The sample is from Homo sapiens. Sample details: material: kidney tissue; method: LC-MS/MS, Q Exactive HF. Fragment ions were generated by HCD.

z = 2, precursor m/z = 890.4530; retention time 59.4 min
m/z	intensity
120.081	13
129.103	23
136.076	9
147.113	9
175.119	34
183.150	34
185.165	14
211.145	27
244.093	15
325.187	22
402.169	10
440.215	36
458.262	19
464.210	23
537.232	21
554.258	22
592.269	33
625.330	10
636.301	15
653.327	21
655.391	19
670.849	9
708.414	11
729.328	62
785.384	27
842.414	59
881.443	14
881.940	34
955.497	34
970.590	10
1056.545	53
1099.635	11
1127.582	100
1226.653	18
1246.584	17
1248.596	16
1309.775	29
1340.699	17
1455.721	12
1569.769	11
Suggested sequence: PLNDNVATLLHQSSDR
Probability: 99%
Modifications: none
Precursor mass error: +0.2 ppm
Explained intensity: 77%
Protein match: Myosin-10 (MYH10, P35580)
Protein positions: 598-613
Measured neutral mass: 1778.891 Da
Order not shown by the fragments: P1-L2, S13-D15
Identified fragments:
1127.582	y10
729.328	y6
842.414	y7
1056.545	y9
440.215	b4
175.119	y1
955.497	y8
183.150	a2
881.940	parent-NH3 2+
592.269	y5
211.145	b2
785.384	y14 2+
464.210	y4
325.187	b3
554.258	b5
537.232	b5-NH3
653.327	b6
1226.653	y11
1340.699	y12
636.301	b6-NH3
881.443	parent-H2O 2+
1455.721	y13
1569.769	y14
625.330	a6
670.849	y12 2+